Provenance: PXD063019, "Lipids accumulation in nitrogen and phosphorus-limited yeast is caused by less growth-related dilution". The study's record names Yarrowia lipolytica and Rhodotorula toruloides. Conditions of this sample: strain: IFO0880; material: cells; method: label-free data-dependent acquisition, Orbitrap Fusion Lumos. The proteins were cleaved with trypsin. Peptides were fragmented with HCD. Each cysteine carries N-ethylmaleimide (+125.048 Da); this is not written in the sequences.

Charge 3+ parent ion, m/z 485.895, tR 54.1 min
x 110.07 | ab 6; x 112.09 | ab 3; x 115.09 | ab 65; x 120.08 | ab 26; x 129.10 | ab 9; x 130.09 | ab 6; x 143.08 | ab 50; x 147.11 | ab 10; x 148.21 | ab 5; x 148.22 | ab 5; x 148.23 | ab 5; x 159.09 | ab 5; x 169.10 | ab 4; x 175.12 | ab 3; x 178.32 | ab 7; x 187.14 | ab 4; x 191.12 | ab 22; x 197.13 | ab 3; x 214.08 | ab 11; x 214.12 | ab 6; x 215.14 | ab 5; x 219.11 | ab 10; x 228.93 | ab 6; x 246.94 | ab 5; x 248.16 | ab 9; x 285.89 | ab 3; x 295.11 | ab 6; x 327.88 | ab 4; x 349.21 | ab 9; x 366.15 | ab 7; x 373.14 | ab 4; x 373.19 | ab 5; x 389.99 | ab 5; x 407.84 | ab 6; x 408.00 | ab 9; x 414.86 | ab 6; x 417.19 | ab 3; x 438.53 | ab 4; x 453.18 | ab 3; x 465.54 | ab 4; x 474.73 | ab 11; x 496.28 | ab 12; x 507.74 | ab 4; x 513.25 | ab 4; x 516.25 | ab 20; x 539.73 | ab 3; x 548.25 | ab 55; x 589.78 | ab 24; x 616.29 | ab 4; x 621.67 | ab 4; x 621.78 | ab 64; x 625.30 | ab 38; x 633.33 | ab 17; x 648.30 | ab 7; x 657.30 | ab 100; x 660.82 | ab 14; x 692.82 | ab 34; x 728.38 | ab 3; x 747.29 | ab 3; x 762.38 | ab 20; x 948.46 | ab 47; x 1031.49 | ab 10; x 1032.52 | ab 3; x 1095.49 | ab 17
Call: AAAFM[+15.9949]WEHFTTK
How sure: 99%
Alternatives: n/a
Formula: C68H94N16O18S; Calculated mass: 1454.6653 Da; Bonds covered: 11 of 11; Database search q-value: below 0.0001; Measured neutral mass: 1454.663 Da; Residues whose order the peaks leave open: none
Matched peaks: 110.07 [immonium H]; 115.09 [a2]; 120.08 [immonium F]; 129.10 [y1-H2O]; 130.09 [y1-NH3]; 143.08 [b2]; 147.11 [y1]; 159.09 [immonium W]; 191.12 [int. AF-CO]; 214.12 [b3]; 219.11 [int. AF]; 248.16 [y2]; 295.11 [int. FM[+15.9949]]; 349.21 [y3]; 366.15 [int. AFM[+15.9949]]; 414.86 [y9+++]; 438.53 [y10+++]; 453.18 [int. WEH]; 474.73 [y7++]; 496.28 [y4]; 516.25 [y8-CH4SO++]; 539.73 [y8-NH3++]; 548.25 [y8++]; 589.78 [y9-CH4SO++]; 621.78 [y9++]; 625.30 [y10-CH4SO++]; 633.33 [y5]; 648.30 [y10-H2O++]; 657.30 [y10++]; 660.82 [y11-CH4SO++]; 692.82 [y11++]; 762.38 [y6]; 948.46 [y7]; 1031.49 [y8-CH4SO]; 1095.49 [y8]